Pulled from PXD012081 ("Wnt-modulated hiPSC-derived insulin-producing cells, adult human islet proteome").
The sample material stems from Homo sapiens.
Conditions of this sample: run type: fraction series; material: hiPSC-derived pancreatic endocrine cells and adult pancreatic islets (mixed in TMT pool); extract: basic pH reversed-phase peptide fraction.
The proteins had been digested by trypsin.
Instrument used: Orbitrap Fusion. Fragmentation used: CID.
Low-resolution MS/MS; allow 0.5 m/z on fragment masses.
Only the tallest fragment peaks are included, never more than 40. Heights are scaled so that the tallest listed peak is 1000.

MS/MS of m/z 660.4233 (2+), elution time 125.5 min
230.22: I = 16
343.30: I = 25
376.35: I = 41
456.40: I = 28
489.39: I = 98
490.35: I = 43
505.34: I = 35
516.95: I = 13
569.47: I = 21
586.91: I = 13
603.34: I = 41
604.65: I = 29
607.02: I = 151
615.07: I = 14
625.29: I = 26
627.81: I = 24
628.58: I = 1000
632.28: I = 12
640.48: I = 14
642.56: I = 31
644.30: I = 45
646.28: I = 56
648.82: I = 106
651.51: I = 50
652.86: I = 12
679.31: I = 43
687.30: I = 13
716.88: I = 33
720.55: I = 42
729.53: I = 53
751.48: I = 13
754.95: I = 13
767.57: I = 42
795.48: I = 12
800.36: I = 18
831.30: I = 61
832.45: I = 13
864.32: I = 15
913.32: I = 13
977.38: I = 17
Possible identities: {"(tmt)-LILM(ox)DLK(tmt)": 0.90}
Mods: a TMT 6/10/11-plex tag on the N-terminus, oxidation on M4 and a TMT 6/10/11-plex tag on K7
Theoretical neutral mass: 1318.8300 Da
Mass error: +1.6 ppm
Bond coverage: 5 of 6
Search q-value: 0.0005
Protein: Protein misato homolog 1 (MSTO1, Q9BUK6)
Protein positions: 67-73
Measured neutral mass: 1318.832 Da
Residues the ladder does not order: M4-D5
Assignments:
m/z 343.30: b1
m/z 376.35: y1
m/z 456.40: b2
m/z 489.39: y2
m/z 490.35: y2 iso1
m/z 569.47: b3
m/z 651.51: precursor-H2O^2+